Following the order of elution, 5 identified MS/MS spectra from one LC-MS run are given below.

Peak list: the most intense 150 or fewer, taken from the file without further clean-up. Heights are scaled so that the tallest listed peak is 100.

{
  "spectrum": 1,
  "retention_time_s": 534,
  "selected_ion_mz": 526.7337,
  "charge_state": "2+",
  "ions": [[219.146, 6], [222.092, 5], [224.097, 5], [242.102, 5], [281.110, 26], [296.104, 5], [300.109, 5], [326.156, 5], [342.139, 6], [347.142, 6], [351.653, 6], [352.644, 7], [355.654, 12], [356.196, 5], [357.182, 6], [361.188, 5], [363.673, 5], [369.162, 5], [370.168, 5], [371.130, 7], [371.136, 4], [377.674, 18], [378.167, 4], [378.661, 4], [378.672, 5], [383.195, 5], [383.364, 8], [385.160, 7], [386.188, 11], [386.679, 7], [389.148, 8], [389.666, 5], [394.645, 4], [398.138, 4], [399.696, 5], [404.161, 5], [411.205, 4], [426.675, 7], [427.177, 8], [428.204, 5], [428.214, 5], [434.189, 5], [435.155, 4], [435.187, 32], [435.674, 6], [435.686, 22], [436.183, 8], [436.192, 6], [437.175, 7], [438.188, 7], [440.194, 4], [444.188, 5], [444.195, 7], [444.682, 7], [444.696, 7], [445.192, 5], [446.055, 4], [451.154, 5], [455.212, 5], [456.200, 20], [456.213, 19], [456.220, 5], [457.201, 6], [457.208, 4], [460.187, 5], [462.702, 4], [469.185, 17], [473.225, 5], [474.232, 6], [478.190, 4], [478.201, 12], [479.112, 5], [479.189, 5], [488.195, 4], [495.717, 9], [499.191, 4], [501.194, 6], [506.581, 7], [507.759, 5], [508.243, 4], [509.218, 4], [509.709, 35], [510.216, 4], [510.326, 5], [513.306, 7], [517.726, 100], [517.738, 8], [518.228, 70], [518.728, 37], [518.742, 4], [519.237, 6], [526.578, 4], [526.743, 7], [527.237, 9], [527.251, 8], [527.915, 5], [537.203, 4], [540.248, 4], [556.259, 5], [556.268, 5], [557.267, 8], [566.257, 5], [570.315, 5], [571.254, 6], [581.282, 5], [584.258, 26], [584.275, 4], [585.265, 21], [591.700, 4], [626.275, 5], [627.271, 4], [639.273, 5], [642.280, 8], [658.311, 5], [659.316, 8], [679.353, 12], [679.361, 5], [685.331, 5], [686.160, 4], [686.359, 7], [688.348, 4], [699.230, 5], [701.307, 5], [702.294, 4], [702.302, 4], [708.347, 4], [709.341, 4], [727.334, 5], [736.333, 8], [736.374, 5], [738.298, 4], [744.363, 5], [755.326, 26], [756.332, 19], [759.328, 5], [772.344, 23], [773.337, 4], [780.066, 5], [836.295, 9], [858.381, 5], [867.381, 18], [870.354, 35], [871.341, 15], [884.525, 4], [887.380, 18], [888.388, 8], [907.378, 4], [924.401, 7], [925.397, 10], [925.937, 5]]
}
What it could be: {"QGMRQGNDF": 0.99}
What each peak is: 517.726 [prec-H2O^2], 518.228 [prec-H2O^2 13C], 518.728 [prec-H2O^2 13C2], 870.354 [b8-NH3], 435.187 [b8-H2O^2], 755.326 [b7-NH3], 584.258 [b5-NH3], 281.110 [y2], 772.344 [b7], 435.686 [b8-H2O^2 13C], 456.200 [b4-NH3], 756.332 [b7-NH3 13C], 867.381 [y7], 377.674 [b7-H2O^2], 887.380 [b8], 888.388 [b8 13C], 736.333 [y6], 386.679 [b7^2], 444.195 [b8^2], 444.696 [b8^2 13C], 924.401 [y8], 436.192 [b8-H2O^2 13C2], 457.201 [b4-NH3 13C], 435.674 [b8-NH3^2], 658.311 [b6], 455.212 [b4-H2O], 434.189 [y7^2], 473.225 [b4], 435.155 [y4-NH3], 907.378 [y8-NH3], 378.167 [b7-NH3^2], 462.702 [y8^2]

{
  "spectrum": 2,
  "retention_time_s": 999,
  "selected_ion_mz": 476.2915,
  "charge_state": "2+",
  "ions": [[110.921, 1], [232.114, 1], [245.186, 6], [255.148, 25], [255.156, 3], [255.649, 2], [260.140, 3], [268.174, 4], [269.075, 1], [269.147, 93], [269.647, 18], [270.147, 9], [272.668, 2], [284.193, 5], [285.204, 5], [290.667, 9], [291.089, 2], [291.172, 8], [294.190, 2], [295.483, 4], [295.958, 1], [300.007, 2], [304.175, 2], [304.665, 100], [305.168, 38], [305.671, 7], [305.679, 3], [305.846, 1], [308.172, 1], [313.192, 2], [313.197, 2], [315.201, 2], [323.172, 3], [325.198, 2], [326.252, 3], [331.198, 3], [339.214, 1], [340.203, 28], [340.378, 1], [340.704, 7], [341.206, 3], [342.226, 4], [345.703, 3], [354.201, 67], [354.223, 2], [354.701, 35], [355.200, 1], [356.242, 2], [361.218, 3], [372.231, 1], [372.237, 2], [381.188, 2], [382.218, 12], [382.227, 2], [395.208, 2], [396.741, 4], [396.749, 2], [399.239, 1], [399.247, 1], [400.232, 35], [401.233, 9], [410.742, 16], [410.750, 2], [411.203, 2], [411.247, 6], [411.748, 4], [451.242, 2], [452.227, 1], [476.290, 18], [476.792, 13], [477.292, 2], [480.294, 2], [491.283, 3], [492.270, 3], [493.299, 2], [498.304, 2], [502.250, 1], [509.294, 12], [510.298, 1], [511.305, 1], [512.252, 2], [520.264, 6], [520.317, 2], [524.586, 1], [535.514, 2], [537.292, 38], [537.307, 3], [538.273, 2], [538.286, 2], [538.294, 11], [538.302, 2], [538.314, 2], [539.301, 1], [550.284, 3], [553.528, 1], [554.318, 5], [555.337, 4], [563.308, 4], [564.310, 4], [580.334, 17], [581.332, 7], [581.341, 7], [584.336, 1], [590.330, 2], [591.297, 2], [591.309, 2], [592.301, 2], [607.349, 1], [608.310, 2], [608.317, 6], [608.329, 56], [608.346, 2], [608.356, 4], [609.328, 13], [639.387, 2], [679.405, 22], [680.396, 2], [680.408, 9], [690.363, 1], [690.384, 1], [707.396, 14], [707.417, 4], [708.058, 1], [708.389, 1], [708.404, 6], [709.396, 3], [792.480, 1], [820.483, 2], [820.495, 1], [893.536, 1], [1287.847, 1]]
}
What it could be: {"RGVSHAVLL": 0.99}
What each peak is: 304.665 [b6^2], 269.147 [b5^2], 354.201 [b7^2], 608.329 [b6], 537.292 [b5], 305.168 [b6^2 13C], 400.232 [b4], 354.701 [b7^2 13C], 679.405 [a7], 269.647 [b5^2 13C], 476.290 [prec^2], 580.334 [a6], 410.742 [b8^2], 707.396 [b7], 609.328 [b6 13C], 476.792 [prec^2 13C], 382.218 [b4-H2O], 509.294 [a5], 270.147 [b5^2 13C2], 680.408 [a7 13C], 401.233 [b4 13C], 581.332 [a6 13C], 305.671 [b6^2 13C2], 581.341 [a6 13C], 245.186 [y2], 520.264 [b5-NH3], 411.247 [b8^2 13C], 285.204 [a3], 411.748 [b8^2 13C2], 260.140 [b5-H2O^2], 591.297 [b6-NH3], 639.387 [y6], 313.197 [b3], 381.188 [GVSH internal], 372.237 [a4], 820.483 [b8], 592.301 [b6-NH3 13C], 477.292 [prec^2 13C2], 308.172 [HAV internal], 690.363 [b7-NH3], 510.298 [a5 13C], 355.200 [b7^2 13C2], 792.480 [a8]

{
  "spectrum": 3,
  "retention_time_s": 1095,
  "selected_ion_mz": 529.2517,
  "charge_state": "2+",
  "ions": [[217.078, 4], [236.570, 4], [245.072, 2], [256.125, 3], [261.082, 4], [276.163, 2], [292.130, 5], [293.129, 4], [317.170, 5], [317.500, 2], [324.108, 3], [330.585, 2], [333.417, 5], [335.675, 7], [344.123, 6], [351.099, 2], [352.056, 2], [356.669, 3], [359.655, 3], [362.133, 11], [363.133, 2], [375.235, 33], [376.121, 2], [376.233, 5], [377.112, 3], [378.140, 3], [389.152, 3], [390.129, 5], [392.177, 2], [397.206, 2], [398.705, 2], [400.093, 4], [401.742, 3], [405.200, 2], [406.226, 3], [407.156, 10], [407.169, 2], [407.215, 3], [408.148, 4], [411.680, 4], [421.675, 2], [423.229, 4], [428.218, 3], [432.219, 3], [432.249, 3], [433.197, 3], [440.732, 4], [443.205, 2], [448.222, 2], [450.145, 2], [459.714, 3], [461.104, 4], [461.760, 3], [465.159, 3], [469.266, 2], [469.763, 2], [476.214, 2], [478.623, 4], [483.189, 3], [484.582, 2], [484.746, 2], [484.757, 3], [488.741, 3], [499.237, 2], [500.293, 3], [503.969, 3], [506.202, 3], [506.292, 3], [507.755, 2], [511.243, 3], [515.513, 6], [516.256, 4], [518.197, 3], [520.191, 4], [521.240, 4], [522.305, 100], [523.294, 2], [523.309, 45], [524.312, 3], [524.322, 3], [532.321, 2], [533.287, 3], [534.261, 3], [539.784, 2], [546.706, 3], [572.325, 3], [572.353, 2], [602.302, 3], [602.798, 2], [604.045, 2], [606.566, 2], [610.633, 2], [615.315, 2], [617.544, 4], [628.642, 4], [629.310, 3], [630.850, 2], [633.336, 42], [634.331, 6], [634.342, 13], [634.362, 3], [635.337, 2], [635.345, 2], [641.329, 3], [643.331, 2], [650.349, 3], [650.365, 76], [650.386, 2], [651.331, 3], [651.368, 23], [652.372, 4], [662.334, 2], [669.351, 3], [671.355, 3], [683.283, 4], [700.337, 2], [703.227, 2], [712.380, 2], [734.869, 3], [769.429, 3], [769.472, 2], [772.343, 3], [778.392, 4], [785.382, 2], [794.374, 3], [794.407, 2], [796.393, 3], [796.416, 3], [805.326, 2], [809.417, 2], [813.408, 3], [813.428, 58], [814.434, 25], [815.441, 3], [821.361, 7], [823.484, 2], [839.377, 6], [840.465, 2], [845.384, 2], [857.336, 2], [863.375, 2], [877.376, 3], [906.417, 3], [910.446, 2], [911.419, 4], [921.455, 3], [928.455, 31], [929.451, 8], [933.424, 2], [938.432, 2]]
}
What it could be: {"EDYQFRTV": 0.99}
What each peak is: 522.305 [y4], 650.365 [y5], 813.428 [y6], 523.309 [y4 13C], 633.336 [y5-NH3], 375.235 [y3], 928.455 [y7], 814.434 [y6 13C], 651.368 [y5 13C], 634.342 [y5-NH3 13C], 407.156 [DYQ internal], 929.451 [y7 13C], 821.361 [b6-H2O], 839.377 [b6], 292.130 [YQ internal], 317.170 [y5-NH3^2], 390.129 [b3-H2O], 652.372 [y5 13C2], 411.680 [b6-NH3^2], 524.312 [y4 13C2], 533.287 [QFRT internal], 815.441 [y6 13C2], 407.215 [y6^2], 398.705 [y6-NH3^2], 635.345 [y5-NH3 13C2], 910.446 [y7-H2O]

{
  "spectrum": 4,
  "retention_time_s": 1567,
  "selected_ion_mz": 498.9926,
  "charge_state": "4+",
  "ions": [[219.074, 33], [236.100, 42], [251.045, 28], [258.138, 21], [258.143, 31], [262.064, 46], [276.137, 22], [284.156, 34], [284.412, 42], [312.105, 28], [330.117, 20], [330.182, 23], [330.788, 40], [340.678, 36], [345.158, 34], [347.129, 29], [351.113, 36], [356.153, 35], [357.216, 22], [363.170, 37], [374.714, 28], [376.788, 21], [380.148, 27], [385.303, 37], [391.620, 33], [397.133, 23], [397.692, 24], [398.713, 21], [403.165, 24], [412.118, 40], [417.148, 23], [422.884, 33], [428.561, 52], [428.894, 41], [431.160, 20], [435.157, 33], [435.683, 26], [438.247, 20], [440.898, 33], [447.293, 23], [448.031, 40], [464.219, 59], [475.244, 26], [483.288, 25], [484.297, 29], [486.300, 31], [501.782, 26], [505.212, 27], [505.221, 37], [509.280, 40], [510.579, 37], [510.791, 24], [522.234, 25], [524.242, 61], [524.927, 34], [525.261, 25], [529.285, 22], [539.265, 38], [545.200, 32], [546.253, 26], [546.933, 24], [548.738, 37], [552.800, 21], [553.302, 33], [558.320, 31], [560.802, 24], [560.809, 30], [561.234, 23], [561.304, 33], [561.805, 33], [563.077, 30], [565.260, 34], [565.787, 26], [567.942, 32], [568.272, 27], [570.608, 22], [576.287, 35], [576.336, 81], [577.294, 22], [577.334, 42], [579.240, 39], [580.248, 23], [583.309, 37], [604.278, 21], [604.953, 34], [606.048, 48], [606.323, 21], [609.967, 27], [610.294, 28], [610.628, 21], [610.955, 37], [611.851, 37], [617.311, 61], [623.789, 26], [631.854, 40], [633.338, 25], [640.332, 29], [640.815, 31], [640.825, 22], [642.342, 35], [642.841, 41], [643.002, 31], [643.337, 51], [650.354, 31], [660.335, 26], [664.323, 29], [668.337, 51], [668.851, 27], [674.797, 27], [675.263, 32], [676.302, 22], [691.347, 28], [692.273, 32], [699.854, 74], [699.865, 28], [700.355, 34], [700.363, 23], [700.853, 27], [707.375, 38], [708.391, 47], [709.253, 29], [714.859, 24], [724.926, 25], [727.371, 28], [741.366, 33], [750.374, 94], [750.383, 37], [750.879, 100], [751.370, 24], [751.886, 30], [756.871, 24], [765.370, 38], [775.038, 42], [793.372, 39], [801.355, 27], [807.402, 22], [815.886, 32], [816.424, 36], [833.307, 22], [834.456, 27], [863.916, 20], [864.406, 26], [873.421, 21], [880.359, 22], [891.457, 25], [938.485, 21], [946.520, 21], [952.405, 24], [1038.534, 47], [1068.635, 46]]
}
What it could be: {"FQSMTDYGKDLMEKAKT": 0.90}
What each peak is: 750.879 [y13^2 13C], 750.374 [y13^2], 576.336 [y5], 699.854 [y12^2], 428.561 [y11^3], 643.337 [y11^2 13C2], 577.334 [y5 13C], 428.894 [y11^3 13C], 642.841 [y11^2 13C], 707.375 [y6], 363.170 [b3], 642.342 [y11^2], 345.158 [b3-H2O], 700.355 [y12^2 13C], 741.366 [y13-H2O^2], 692.273 [b6-H2O], 815.886 [y14^2], 558.320 [y5-H2O], 560.809 [y10^2], 691.347 [y12-NH3^2], 700.853 [y12^2 13C2], 864.406 [b15-H2O^2], 633.338 [y11-H2O^2], 447.293 [y4], 276.137 [b2]

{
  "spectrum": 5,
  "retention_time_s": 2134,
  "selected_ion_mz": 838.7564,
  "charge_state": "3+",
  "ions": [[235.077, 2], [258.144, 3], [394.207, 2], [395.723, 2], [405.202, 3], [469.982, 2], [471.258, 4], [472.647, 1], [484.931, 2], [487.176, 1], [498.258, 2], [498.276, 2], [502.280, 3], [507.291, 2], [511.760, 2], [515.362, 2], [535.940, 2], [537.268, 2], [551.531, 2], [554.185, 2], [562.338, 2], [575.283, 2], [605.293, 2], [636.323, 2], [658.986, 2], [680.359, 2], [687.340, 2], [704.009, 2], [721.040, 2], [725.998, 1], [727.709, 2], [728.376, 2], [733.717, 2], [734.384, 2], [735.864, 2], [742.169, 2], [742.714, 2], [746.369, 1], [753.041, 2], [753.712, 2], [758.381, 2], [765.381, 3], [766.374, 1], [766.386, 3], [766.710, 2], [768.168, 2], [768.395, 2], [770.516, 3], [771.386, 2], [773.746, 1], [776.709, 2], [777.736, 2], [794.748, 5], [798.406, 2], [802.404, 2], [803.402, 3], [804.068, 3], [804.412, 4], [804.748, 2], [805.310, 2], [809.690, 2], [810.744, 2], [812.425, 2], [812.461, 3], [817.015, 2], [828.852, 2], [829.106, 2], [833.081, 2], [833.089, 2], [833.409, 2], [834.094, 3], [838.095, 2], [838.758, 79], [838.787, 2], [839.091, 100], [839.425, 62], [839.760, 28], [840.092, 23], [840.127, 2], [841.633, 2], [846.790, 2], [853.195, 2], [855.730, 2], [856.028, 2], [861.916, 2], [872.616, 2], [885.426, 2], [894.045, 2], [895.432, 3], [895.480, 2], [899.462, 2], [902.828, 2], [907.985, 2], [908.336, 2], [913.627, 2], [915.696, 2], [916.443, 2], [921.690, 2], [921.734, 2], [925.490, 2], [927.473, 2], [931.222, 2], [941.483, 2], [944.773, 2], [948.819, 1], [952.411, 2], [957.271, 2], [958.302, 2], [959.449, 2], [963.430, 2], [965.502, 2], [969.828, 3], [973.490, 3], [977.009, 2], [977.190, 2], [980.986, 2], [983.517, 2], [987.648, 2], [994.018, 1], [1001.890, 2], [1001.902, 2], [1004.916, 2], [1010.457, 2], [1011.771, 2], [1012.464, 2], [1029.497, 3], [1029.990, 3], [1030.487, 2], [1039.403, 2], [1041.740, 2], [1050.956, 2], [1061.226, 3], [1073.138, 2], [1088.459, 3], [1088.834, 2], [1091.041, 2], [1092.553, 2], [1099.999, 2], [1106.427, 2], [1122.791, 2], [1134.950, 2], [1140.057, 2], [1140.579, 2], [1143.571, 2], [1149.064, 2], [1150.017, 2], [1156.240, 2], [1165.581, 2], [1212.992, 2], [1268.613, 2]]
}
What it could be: {"SVAAKNLQEAEEWYKSKFADLS": 0.90}
What each peak is: 839.091 [prec^3 13C], 838.758 [prec^3], 839.425 [prec^3 13C2], 839.760 [prec^3 13C3], 471.258 [b9^2], 258.144 [b3], 1029.497 [y17^2], 973.490 [b17-NH3^2], 405.202 [y4], 1029.990 [y17^2 13C], 812.461 [b8], 1030.487 [y17^2 13C2], 753.041 [y19^3], 1091.041 [b19^2], 1140.057 [b20-NH3^2], 895.480 [y8], 687.340 [y11^2], 680.359 [y6], 498.258 [b10-NH3^2]

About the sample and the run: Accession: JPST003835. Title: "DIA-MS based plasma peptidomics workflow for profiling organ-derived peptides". The sample derives from Mus musculus. Proteolytic digestion was not part of the sample preparation. Spectra were acquired on timsTOF HT.